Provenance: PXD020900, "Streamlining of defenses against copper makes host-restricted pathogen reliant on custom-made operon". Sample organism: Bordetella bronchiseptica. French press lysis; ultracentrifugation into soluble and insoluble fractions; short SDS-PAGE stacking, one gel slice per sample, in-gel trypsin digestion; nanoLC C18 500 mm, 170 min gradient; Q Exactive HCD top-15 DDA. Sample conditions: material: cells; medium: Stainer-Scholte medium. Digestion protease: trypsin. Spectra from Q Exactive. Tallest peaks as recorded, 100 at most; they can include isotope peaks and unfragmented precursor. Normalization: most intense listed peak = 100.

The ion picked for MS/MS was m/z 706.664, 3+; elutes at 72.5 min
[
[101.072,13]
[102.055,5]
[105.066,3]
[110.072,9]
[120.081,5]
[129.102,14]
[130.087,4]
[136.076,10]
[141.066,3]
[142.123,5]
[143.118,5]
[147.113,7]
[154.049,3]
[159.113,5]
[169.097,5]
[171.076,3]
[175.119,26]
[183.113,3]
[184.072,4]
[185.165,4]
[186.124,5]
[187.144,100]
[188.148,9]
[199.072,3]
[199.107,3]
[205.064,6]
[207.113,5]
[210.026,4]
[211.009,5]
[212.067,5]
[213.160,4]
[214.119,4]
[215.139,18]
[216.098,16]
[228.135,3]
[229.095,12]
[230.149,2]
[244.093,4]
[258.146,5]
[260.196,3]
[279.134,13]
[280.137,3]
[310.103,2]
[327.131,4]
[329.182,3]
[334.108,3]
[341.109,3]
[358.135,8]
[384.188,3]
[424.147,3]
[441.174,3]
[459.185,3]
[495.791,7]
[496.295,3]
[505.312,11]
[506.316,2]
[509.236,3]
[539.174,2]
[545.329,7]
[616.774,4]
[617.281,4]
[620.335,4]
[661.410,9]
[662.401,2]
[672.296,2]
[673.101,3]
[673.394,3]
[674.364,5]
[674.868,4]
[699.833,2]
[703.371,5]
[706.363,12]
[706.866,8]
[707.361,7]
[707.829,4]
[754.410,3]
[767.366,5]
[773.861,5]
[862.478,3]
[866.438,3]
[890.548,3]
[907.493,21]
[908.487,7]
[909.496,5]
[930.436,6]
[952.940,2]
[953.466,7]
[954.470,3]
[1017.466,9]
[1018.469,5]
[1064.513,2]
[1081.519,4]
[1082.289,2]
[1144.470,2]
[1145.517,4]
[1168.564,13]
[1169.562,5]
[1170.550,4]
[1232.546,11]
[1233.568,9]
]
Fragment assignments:
- 175.119: y1 +R
- 505.312: y4 +TTK
- 620.335: y5 +D
- 767.366: y6 +M(ox)
- 384.188: y6²⁺
- 930.436: y7 +Y
- 1017.466: y8 +S
- 509.236: y8²⁺
- 1145.517: y9 +Q
- 1232.546: y10 +S
- 616.774: y10²⁺
- 773.861: y13²⁺ +TNV
- 215.139: b2 +TL
- 329.182: b3 +N
- 703.371: y6-CH4SO
- 866.438: y7-CH4SO
- 953.466: y8-CH4SO
- 1081.519: y9-CH4SO
- 1168.564: y10-CH4SO
- 1170.550: b11-H2O
- 187.144: a2
- 358.135: NNE internal
- 459.185: NNET internal
- 101.072: imm(Q)
- 102.055: imm(E)
- 136.076: imm(Y)
- 188.148: a2 M+1
- 506.316: y4 M+1
- 954.470: y8-CH4SO M+1
- 1018.469: y8 M+1
- 1169.562: y10-CH4SO M+1
Candidate: TLNNETNVSQSYM(ox)DTTKR
Confidence: 99%
Mods: oxidation on M13
Calculated monoisotopic mass: 2116.9695 Da
Bond coverage: 11 of 17
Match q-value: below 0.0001
Protein: ABC transporter, substrate-binding protein, family 5 (L490_4417, A0ABR4RPY4)
Position in protein: 113-130
Residues whose order the peaks leave open: T1-L2, N4-E5, T6-V8, T15-K17